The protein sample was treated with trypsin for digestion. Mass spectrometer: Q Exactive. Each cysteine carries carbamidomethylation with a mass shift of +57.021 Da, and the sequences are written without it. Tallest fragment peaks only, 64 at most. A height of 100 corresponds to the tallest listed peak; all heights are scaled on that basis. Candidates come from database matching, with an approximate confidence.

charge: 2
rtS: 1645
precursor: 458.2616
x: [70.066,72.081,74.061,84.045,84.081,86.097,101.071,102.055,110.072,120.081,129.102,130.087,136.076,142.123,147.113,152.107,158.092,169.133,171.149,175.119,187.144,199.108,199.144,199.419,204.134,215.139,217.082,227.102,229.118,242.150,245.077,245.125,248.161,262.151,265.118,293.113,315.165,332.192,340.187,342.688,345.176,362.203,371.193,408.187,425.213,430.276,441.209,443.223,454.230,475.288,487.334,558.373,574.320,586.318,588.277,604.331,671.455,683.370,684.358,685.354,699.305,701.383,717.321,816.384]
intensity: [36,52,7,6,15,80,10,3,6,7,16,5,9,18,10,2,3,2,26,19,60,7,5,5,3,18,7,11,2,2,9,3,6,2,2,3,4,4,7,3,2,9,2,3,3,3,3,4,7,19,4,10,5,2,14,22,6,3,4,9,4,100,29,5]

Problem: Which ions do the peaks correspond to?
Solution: 147.113: y1, 248.161: y2, 362.203: y3, 475.288: y4, 604.331: y5, 701.383: y6, 215.139: b2, 129.102: y1-H2O, 130.087: y1-NH3, 345.176: y3-NH3, 586.318: y5-H2O, 683.370: y6-H2O, 684.358: y6-NH3, 187.144: a2, 199.108: internal-TP, 227.102: internal-PE, 340.187: internal-PEL, 454.230: internal-PELN, 70.066: P immonium, 74.061: T immonium, 84.045: E-H2O immonium, 84.081: K-NH3 immonium, 86.097: L/I immonium, 102.055: E immonium

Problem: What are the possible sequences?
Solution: ITPELNTK, 99%

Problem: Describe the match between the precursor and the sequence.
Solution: The error is +1.5 ppm relative to the theoretical m/z of 458.2609.

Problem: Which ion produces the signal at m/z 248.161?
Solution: Ion y2 is the peak at m/z 248.161: the last 2 residues (TK), charge 1+.